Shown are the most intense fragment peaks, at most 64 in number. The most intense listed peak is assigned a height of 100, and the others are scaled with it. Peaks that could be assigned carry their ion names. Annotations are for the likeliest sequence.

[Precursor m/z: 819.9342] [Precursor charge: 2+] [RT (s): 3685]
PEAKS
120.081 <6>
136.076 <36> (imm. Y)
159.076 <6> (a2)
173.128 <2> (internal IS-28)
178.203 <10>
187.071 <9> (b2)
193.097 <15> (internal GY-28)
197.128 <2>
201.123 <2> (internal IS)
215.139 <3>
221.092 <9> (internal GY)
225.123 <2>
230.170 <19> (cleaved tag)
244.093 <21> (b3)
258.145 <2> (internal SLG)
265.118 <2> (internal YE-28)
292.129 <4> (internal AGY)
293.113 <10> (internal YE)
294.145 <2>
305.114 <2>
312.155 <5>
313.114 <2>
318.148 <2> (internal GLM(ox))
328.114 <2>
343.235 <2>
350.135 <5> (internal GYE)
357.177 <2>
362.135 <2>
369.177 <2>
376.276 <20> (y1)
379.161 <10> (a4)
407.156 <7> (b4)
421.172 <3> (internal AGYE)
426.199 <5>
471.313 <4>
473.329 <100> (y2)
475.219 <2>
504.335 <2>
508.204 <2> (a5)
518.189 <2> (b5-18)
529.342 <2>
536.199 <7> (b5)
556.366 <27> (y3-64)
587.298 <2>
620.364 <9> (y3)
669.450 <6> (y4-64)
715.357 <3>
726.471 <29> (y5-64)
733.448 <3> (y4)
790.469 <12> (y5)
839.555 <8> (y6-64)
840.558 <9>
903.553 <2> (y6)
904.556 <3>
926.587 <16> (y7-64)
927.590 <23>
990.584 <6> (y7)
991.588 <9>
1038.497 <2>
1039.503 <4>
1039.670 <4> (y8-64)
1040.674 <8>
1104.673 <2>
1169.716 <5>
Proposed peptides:
* DAGYEISLGLM(ox)PK(tmt) - high, 99%
Modified residues: oxidation on M11 and a TMT 6/10/11-plex tag on K13
Monoisotopic mass: 1637.8537 Da
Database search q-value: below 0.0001
From protein: Alpha-aminoadipic semialdehyde synthase, mitochondrial (Aass, Q99K67)
Observed mass: 1637.854 Da
Stretches of unproven order: D1-A2

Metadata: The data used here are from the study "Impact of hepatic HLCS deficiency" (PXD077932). Sample species: Mus musculus. Sample conditions: run type: fraction series; material: liver; genotype: Hlcs floxed; time: 24 h fasted; tmt mix: eGFP-injected control and iCre-injected Hlcs liver knockout; fraction: 15. The proteins were cleaved with trypsin. Fragmentation by HCD; spectra measured on Orbitrap Fusion Lumos.